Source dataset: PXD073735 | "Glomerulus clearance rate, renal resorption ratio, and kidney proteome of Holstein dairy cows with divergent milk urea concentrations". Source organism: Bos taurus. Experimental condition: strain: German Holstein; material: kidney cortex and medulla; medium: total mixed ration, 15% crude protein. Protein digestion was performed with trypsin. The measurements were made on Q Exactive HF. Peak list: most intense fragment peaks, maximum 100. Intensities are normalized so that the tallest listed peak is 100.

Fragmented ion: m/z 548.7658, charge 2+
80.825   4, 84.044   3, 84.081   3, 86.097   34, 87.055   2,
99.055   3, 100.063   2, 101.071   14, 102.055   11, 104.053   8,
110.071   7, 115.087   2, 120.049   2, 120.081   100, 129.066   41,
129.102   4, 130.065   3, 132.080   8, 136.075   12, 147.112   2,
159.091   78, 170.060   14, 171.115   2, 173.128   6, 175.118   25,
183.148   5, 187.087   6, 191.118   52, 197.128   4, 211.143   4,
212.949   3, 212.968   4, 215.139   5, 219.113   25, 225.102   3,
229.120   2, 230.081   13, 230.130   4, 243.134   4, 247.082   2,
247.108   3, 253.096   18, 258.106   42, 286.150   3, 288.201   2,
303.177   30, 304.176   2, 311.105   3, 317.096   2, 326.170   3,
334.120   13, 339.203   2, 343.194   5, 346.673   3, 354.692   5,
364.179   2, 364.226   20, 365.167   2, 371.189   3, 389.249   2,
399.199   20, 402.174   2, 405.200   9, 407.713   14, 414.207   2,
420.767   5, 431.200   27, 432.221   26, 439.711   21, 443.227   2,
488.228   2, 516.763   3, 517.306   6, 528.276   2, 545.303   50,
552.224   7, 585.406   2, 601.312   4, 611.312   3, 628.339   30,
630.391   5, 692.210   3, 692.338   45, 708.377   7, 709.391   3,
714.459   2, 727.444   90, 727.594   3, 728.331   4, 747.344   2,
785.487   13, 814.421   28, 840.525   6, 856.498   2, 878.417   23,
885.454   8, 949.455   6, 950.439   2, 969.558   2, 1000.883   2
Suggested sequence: FAWM[+15.9949]IEQR (99%)
Modified residues: oxidation on M4 | Formula: C50H73N13O13S | Monoisotopic mass: 1095.5172 Da | Precursor mass error: -0.1 ppm | Bond coverage: 7 of 7 | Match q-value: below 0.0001 | Protein match: Lysophosphatidic acid phosphatase type 6 (ACP6, A6H757) | Location: 274-281
What each peak is: immonium F at 120.081; immonium W at 159.091; a_2 at 191.118; y_4 at 545.303; y_5 at 692.338; EQ internal at 258.106; immonium L/I at 86.097; y_2 at 303.177; y_5-64 at 628.339; y_6-64 at 814.421; y_6-17(2+) at 431.200; y_3 at 432.221; b_2 at 219.113; y_1 at 175.118; y_6 at 878.417; y_6(2+) at 439.711; y_6-64(2+) at 407.713; immonium Q at 101.071; WM[+15.9949] internal at 334.120; immonium E at 102.055; y_7-64 at 885.454; immonium M at 104.053; b_4 at 552.224; y_7 at 949.455; IE-28 internal at 215.139; IE internal at 243.134; b_5-64 at 601.312; IEQ internal at 371.189; immonium E-18 at 84.044; y_5(2+) at 346.673; y_2-17 at 286.150; p-64(2+) at 516.763; b_4-64 at 488.228; y_4-17 at 528.276; y_3-18 at 414.207